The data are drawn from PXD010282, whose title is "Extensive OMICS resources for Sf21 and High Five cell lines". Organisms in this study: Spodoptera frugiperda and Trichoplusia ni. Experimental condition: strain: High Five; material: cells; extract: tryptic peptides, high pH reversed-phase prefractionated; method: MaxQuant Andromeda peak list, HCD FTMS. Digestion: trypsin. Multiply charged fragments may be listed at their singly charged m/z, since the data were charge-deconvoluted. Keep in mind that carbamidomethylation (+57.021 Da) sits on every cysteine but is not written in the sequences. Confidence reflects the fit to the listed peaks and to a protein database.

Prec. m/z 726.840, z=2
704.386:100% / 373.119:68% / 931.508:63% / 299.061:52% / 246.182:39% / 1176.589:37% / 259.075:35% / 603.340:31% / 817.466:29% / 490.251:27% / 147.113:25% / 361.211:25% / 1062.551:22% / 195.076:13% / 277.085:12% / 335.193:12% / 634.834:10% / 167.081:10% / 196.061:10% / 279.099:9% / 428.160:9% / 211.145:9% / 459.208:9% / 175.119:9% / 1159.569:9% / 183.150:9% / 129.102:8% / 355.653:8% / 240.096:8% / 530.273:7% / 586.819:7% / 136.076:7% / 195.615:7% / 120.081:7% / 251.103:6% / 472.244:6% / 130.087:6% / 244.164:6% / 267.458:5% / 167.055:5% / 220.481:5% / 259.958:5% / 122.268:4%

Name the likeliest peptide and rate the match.
EM(+15.99)NMNITLEDVK
Confidence: near certain, 99%

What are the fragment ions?
y1-H2O (129.10), y1-NH3 (130.09), y1 (147.11), y2 (246.18), b2-H2O (259.08), b2 (277.09), y3 (361.21), b3-H2O (373.12), internal TLED (459.21), y4-H2O (472.24), y4 (490.25), y5 (603.34), y6 (704.39), y7 (817.47), y8 (931.51), y9 (1062.55), y10-NH3 (1159.57), y10 (1176.59)

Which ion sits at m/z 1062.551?
m/z 1062.551 corresponds to y9, i.e. the last 9 residues (MNITLEDVK), charge 1+.

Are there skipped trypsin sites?
None present.

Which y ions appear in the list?
y1, y2, y3, y4, y5, y6, y7, y8, y9 and y10.